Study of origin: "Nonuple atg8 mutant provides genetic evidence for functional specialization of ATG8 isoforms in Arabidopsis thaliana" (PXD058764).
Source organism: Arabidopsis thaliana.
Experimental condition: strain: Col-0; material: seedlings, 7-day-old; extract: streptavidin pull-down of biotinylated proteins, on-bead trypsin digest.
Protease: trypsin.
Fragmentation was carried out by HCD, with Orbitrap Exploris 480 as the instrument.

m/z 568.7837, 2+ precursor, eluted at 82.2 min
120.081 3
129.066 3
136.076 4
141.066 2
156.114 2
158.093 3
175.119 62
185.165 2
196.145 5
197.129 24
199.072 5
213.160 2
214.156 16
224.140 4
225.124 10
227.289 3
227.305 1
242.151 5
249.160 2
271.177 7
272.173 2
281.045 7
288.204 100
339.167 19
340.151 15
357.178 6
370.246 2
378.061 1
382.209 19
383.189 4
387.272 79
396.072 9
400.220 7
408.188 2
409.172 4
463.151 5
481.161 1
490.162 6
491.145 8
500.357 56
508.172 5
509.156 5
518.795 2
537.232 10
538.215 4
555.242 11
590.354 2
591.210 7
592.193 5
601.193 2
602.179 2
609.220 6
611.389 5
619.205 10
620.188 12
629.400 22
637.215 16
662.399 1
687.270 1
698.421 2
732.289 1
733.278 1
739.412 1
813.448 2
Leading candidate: QLDC(triox)ELVIR 0.45 or QLDC(triox)EIVIR 0.45
Fragment matches, taking the likeliest candidate: 175.119 = y1 | 288.204 = y2 | 387.272 = y3 | 500.357 = y4 | 629.400 = y5 | 242.151 = b2 | 357.178 = b3 | 508.172 = b4 | 637.215 = b5 | 158.093 = y1-NH3 | 271.177 = y2-NH3 | 370.246 = y3-NH3 | 611.389 = y5-H2O | 224.140 = b2-H2O | 225.124 = b2-NH3 | 339.167 = b3-H2O | 340.151 = b3-NH3 | 490.162 = b4-H2O | 491.145 = b4-NH3 | 619.205 = b5-H2O | 620.188 = b5-NH3 | 732.289 = b6-H2O | 733.278 = b6-NH3 | 214.156 = a2 | 609.220 = a5 | 185.165 = int(LV-CO) | 213.160 = int(LV) | 281.045 = int(C(triox)E) | 378.061 = int(DC(triox)E-H2O) | 396.072 = int(DC(triox)E) | 509.156 = int(LDC(triox)E)